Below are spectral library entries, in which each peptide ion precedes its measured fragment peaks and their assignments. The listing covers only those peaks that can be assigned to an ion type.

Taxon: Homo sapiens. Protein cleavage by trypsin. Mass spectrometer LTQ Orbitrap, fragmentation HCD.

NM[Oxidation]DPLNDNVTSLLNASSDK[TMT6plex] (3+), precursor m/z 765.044
	(228.134, 6.7) internal LN
	(230.170, 45.0) intact tag
	(262.085, 31.7) b2
	(376.275, 99.6) y1
	(377.111, 26.3) b3
	(491.304, 40.3) y2
	(578.334, 49.2) y3
	(587.248, 9.4) b5
	(665.365, 100.0) y4
	(701.289, 7.3) b6
	(736.402, 51.4) y5
	(816.316, 8.2) b7
	(833.414, 9.6) y6-NH3
	(850.445, 81.8) y6
	(913.331, 10.0) b8-NH3
	(930.358, 33.4) b8
	(946.499, 6.3) y7-NH3
	(963.528, 19.1) y7
	(1029.427, 6.6) b9
Match probability: 99%